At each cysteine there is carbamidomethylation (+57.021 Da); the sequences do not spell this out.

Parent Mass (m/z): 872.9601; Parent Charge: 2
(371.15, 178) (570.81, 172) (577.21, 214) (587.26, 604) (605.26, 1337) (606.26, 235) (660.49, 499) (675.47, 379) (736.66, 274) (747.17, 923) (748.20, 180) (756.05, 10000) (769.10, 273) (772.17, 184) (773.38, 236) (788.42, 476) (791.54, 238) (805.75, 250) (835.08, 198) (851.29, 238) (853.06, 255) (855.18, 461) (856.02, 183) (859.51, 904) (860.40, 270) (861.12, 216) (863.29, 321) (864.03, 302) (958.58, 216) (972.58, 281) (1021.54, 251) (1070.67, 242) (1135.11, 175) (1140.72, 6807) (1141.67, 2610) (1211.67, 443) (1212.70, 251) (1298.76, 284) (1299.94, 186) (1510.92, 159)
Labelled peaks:
m/z 675.47: y6
m/z 788.42: y7 +I
m/z 859.51: y8 +A
m/z 972.58: y9 +L
m/z 1140.72: y11 +PA
m/z 1211.67: y12 +A
m/z 1298.76: y13 +S
m/z 756.05: y15^2+ +PD
m/z 791.54: y16^2+ +A
m/z 605.26: b6
m/z 773.38: b8 +PA
m/z 1070.67: b11 +LAI
m/z 747.17: y15-H2O^2+
m/z 587.26: b6-H2O
m/z 577.21: a6
m/z 864.03: parent-H2O^2+
m/z 606.26: b6 M+1
m/z 860.40: y8 M+1
m/z 1141.67: y11 M+1
m/z 1212.70: y12 M+1
m/z 1299.94: y13 M+1
Matches:
#1 YAPDSAPALAINATIEK, firm
Formula: C78H125N19O26
Calculated mass: 1743.9043 Da
Matched intensity: 85%
Bond coverage: 9 of 16
Source protein: Photosystem I reaction center subunit III (KP509_39G050300, A0A8T2Q1C6)
Residues: 118-134
Protein's organism: Ceratopteris richardii
Measured neutral mass: 1743.906 Da

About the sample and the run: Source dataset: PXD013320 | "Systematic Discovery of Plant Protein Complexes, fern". The sample was sourced from Ceratopteris richardii. Proteins were subjected to digestion with trypsin. MS used: Orbitrap Fusion. Fragments were measured at unit resolution, so match them within 0.5 m/z.